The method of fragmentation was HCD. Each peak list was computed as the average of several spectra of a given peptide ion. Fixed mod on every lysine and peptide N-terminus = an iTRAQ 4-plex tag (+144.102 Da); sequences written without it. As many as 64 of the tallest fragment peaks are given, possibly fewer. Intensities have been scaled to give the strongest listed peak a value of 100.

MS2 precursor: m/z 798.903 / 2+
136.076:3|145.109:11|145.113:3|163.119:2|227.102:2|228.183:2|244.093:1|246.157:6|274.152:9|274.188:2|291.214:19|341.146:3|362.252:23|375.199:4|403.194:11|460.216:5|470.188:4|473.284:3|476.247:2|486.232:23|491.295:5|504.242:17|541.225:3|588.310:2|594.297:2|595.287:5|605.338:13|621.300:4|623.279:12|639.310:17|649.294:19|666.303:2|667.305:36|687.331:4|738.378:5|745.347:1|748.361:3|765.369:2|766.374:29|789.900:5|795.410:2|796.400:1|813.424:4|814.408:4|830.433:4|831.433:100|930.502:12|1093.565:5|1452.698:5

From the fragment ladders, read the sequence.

The precursor's neutral mass is 1595.791 Da, given m/z 798.903 and charge 2+.

y ladder as read from the C-terminus, with water plus a proton (19.018) as the base:
y1 291.214: +272.196 = K(+144.10)
y2 362.252: +71.038 = A
y3 491.295: +129.043 = E
y4 605.338: +114.043 = N
y6 831.433: +226.095 = maybe E + P; order not shown
y7 930.502: +99.069 = V
y8 1093.565: +163.063 = Y
Beyond the last y ion, up to the whole peptide (MH+): 503.23 = a gap (residues unknown)

b series, N-terminal end first, starting from the mass of a proton (1.007):
b1 274.152: +273.145 = E with the terminal +144.10
b2 403.194: +129.042 = E
b3 504.242: +101.048 = T
b4 667.305: +163.063 = Y
b5 766.374: +99.069 = V

What the steps support is EETYV(226.095 Da)NEAK; they leave the rest open.

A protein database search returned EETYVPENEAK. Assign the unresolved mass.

226.095 = PE (calculated 226.095)
Calculated mass 1595.792 Da; observed 1595.791 Da.

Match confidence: 99%
Labelled peaks: 136.076 Y immonium, 145.109 intact tag, 227.102 int PE, 244.093 int EN, 246.157 a1, 274.152 b1, 274.188 y1-NH3, 291.214 y1, 341.146 int PEN, 362.252 y2, 375.199 a2, 403.194 b2, 470.188 int PENE, 473.284 y3-H2O, 476.247 a3, 486.232 b3-H2O, 491.295 y3, 504.242 b3, 541.225 int PENEA, 588.310 y4-NH3, 605.338 y4, 639.310 a4, 649.294 b4-H2O, 667.305 b4, 738.378 a5, 748.361 b5-H2O, 766.374 b5, 789.900 prec-H2O^2+, 813.424 y6-H2O, 814.408 y6-NH3, 831.433 y6, 930.502 y7, 1093.565 y8